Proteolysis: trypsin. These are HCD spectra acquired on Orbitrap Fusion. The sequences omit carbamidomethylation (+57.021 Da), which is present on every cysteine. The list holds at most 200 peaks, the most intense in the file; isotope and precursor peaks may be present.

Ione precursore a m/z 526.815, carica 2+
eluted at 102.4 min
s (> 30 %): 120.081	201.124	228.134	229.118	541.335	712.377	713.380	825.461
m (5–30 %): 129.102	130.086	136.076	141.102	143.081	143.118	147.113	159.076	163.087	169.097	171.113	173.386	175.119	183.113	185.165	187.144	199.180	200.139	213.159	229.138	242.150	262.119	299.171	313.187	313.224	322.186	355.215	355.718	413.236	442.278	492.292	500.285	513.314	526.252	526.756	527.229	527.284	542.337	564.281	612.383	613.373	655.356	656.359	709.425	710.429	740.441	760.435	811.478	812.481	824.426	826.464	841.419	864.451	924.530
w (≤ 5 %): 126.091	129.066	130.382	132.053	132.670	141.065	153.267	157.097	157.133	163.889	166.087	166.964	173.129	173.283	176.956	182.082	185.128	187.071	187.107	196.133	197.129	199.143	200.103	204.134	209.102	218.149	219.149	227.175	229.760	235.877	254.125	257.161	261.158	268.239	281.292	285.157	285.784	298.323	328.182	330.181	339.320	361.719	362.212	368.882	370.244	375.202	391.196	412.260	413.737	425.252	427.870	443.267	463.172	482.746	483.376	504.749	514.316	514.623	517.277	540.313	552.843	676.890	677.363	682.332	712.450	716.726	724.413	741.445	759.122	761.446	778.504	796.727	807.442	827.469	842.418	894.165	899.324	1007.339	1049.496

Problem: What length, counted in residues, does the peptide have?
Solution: Length: 10 residues.

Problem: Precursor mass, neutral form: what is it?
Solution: 1051.615 Da; that is (m/z − 1.00728) times 2.

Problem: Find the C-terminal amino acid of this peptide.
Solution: Arginine [R].

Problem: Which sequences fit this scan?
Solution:
1) [+43.0058]-VVAQVAPAVR, high, 85%

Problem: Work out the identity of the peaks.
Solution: 143.08 b1, 175.12 y1, 242.15 b2, 257.16 y5++, 313.19 b3, 362.21 y7-NH3++, 425.25 y4-NH3, 442.28 y4, 513.31 y5, 514.32 y5 M+1, 540.31 b5, 612.38 y6, 740.44 y7, 741.45 y7 M+1, 811.48 y8, 812.48 y8 M+1

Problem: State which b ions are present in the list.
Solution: b1, b2, b3 and b5.

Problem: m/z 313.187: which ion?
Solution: m/z: 313.187 | Ion: b3 | Description: the first 3 residues (VVA), charge 1+